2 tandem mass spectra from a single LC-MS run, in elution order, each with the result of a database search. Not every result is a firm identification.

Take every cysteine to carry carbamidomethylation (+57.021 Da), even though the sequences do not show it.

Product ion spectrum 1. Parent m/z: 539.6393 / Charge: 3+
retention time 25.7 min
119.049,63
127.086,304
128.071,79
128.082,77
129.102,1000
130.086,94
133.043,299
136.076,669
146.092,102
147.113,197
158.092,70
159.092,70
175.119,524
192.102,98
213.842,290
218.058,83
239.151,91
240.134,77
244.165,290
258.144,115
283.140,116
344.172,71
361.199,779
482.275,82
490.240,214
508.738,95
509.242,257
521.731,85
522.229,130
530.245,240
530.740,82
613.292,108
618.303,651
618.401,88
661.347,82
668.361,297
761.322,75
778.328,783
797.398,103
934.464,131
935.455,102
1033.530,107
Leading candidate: KDKVIVHEWGHLR (probable)
Precursor error: +0.9 ppm
Intensity explained: 15%
Cleavages seen: 6 of 12
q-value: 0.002
Observed mass: 1615.896 Da
Peak labels: {"175.119": "y1+", "668.361": "y5+", "934.464": "y7+", "1033.530": "y8+", "797.398": "y6+", "482.275": "y4+", "159.092": "immonium W", "158.092": "y1-NH3+"}

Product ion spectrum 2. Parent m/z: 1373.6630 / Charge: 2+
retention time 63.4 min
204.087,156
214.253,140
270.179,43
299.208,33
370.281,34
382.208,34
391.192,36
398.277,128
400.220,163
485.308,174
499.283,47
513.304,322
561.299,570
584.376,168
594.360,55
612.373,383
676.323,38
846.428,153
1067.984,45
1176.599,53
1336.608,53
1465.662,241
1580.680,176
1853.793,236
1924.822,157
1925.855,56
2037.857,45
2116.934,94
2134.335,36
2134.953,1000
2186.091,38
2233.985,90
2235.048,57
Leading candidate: TALVQVCTNISKCYLFHVSCMSK (possible)
Observed mass: 2745.311 Da
Peak labels: {"2134.953": "y17+", "612.373": "b6+", "513.304": "b5+", "485.308": "a5+", "584.376": "a6+", "2116.934": "y17-H2O+", "594.360": "b6-H2O+", "1067.984": "y17++"}

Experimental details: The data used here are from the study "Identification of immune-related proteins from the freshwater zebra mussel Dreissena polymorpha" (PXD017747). Species: Dreissena polymorpha. Protein cleavage by trypsin. MS/MS acquired on Q Exactive HF.